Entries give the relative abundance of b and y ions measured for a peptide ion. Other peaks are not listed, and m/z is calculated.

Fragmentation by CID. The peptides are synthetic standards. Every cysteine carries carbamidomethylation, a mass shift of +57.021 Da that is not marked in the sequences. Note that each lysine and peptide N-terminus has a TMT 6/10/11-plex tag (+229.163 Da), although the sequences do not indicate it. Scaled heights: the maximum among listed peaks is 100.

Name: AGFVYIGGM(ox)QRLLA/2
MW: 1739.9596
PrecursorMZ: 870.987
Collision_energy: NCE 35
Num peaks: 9
505.297 20 b3
604.366 20 b4
713.379 20 b11^2
767.429 30 b5
769.921 40 b12^2
826.463 100 b13^2
861.461 20 y8
880.513 20 b6
1137.609 10 y10

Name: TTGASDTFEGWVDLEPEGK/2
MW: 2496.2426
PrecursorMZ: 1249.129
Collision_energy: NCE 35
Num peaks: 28
376.276 2 y1
432.266 3 b2
433.297 22 y2
489.287 4 b3
560.324 7 b4
562.340 3 y3
647.356 5 b5
659.393 100 y4
744.383 3 y11^2
762.383 47 b6
788.435 13 y5
863.431 8 b7
901.519 54 y6
1010.499 10 b8
1016.546 27 y7
1115.615 16 y8
1139.542 27 b9
1196.563 10 b10
1301.694 4 y9
1358.715 18 y10
1382.643 13 b11
1481.711 10 b12
1487.758 3 y11
1596.738 24 b13
1634.826 1 y12
1709.822 5 b14
1735.874 7 y13
1838.865 15 b15

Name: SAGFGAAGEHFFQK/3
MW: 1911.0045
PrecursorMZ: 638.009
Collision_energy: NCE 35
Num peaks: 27
317.202 2 b1
376.276 28 y1
388.239 2 b2
445.261 3 b3
468.269 21 y5^2
504.334 41 y2
532.790 2 y6^2
557.778 100 b10^2
561.301 9 y7^2
592.329 5 b4
596.819 6 y8^2
631.312 3 b11^2
649.351 10 b5
651.403 95 y3
660.849 3 y10^2
704.846 30 b12^2
720.388 20 b6
734.383 1 y11^2
762.893 2 y12^2
768.875 22 b13^2
791.425 17 b7
798.471 76 y4
848.446 14 b8
935.530 9 y5
977.489 74 b9
1114.548 2 b10
1121.594 2 y7

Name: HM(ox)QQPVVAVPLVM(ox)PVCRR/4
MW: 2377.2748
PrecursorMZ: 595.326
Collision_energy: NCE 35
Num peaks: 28
197.445 1 y4^3
229.795 2 y5^3
257.636 2 b2^2
321.665 7 b3^2
331.220 1 y2
367.229 9 b1
381.876 2 y9^3
385.694 52 b4^2
434.221 6 b5^2
467.241 1 y7^2
483.755 15 b6^2
514.265 5 b2
533.289 9 b7^2
536.974 26 y14^3
568.808 14 b8^2
572.310 39 y9^2
579.660 34 y15^3
618.342 5 b9^2
621.844 10 y10^2
642.323 6 b3
657.363 28 y11^2
671.358 4 y17^3
706.897 52 y12^2
756.431 8 y13^2
770.382 16 b4
772.945 15 b12^2
804.957 100 y14^2
868.987 3 y15^2

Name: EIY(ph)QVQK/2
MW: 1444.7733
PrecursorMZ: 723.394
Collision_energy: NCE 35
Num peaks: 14
359.213 66 b1
376.276 70 y1
472.297 30 b2
487.749 13 y5^2
504.334 54 y2
544.291 4 y6^2
603.403 30 y3
715.327 100 b3
731.461 15 y4
843.385 29 b4
942.453 45 b5
974.491 41 y5
1070.512 56 b6
1087.575 62 y6

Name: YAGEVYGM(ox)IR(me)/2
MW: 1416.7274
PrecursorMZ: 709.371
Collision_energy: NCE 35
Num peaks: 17
302.219 8 y2
393.234 61 b1
449.254 2 y3
464.271 46 b2
506.276 8 y4
521.292 14 b3
650.335 100 b4
669.339 34 y5
749.403 71 b5
768.407 26 y6
897.450 6 y7
912.466 37 b6
954.471 36 y8
969.488 32 b7
1025.508 49 y9
1116.523 31 b8
1229.607 24 b9

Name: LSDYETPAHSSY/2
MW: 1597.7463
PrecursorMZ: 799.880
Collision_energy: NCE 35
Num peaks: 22
343.254 6 b1
356.145 1 y3
430.286 5 b2
493.204 21 y4
545.313 62 b3
564.241 4 y5
585.241 1 y10^2
622.311 100 b9^2
661.294 51 y6
665.827 98 b10^2
708.377 46 b4
709.344 96 b11^2
762.342 22 y7
837.419 37 b5
891.384 2 y8
938.467 92 b6
1035.520 4 b7
1054.448 27 y9
1106.557 88 b8
1169.475 2 y10
1243.616 6 b9
1256.507 4 y11

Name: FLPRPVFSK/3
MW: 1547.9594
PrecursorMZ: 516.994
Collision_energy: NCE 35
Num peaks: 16
372.242 100 b4^2
376.276 11 y1
377.239 16 b1
403.752 7 y5^2
463.308 31 y2
470.303 2 b6^2
481.803 2 y6^2
490.323 44 b2
530.329 16 y7^2
543.837 3 b7^2
587.353 15 b8^2
587.375 15 b3
610.376 44 y3
709.445 5 y4
743.477 3 b4
806.497 54 y5

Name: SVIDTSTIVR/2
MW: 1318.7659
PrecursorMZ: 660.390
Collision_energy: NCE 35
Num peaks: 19
274.187 1 y2
288.179 2 y5^2
317.202 6 b1
387.271 3 y3
416.271 9 b2
488.319 2 y4
502.293 2 y9^2
529.355 11 b3
575.351 4 y5
644.382 100 b4
676.399 76 y6
745.429 4 b5
791.426 9 y7
832.461 4 b6
904.510 14 y8
933.509 13 b7
1003.578 10 y9
1046.593 8 b8
1145.661 21 b9